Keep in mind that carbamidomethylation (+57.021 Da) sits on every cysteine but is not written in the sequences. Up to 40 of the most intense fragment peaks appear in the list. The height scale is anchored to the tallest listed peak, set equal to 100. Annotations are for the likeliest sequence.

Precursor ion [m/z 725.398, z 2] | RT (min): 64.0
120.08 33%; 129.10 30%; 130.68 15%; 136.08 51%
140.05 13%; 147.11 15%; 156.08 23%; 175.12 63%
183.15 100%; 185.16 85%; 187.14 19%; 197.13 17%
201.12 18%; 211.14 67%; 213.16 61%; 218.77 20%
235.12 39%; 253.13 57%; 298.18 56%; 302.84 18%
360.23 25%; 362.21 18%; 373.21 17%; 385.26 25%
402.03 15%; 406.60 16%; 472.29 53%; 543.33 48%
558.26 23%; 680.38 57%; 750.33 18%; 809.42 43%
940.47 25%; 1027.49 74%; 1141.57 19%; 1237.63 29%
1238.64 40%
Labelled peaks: y1 175.12, y3 385.26, y4 472.29, y5 543.33, y6 680.38, y7 809.42, y8 940.47, y11 1237.63, b2 213.16, a2 185.16, int(PL-CO) 183.15, int(VP) 197.13, int(LS) 201.12, int(PL) 211.14, int(PLS) 298.18, int(PLSME) 558.26, y11 isotope 1238.64
Candidate peptides:
1. LVPLSMEHASPLR (almost certain, 99%)
Modifications: none
Calculated mass: 1448.7810 Da
Cleavages seen: 8 of 12
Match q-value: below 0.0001
Order not fixed by the main ion series: L1-V2, P3-S5, P11-L12

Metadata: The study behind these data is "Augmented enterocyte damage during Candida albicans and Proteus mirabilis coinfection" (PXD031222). Species listed for the study: Candida albicans and Proteus mirabilis HI4320. Sample conditions: strain: HI4320; medium: KBM cell culture medium; treatment: none (unconditioned medium); time: 5 h. Proteolysis: trypsin. The data come from Q Exactive HF.